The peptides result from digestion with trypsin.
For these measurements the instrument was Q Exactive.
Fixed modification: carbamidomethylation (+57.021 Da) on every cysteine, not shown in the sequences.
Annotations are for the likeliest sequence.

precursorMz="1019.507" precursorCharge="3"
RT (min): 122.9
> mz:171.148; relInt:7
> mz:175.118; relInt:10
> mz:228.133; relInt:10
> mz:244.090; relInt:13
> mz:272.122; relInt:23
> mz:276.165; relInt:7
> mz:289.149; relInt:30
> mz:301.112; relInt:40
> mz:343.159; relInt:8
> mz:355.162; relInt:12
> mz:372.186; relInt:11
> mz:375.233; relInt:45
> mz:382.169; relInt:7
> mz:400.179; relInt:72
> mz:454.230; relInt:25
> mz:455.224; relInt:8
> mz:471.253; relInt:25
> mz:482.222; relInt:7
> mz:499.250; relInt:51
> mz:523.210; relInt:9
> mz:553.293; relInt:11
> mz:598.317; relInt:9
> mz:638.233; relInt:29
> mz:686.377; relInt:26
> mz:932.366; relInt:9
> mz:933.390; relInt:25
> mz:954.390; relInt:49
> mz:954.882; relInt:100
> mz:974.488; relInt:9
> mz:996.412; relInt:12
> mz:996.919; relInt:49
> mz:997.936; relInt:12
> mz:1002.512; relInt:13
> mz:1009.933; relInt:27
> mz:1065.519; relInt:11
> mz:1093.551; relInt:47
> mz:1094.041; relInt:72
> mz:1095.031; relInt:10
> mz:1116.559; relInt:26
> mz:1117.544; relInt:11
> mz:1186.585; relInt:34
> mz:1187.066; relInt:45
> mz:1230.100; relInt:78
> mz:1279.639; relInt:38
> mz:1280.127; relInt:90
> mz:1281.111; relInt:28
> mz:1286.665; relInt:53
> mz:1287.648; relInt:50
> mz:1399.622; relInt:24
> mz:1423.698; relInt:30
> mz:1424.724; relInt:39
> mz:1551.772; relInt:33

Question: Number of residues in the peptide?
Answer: 28 amino acid residues.

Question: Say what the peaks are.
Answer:
y1 175.118
y2 276.165
y3 375.233
y6 686.377
y9 1002.512
y10 1116.559
y12 1286.665
y14 1551.772
y20 2+ 1093.551
y21 2+ 1186.585
y22 2+ 1230.100
y23 2+ 1279.639
b3 272.122
b4 400.179
b5 499.250
b6 598.317
b4-H2O 382.169
b5-NH3 482.222
a4 372.186
a5 471.253
internal GDQ 301.112
internal DQV 343.159

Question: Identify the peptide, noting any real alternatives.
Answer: VGDQVVSWGESTFIQHGINTTNPVDVTR (confident)

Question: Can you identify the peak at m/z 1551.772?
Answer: m/z 1551.772 corresponds to y14, i.e. the last 14 residues (QHGINTTNPVDVTR), charge 1+.

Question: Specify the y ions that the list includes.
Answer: y1, y2, y3, y6, y9, y10, y12, y14, y20, y21, y22 and y23.

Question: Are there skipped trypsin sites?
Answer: No missed cleavages.

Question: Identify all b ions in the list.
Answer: b3, b4, b5 and b6.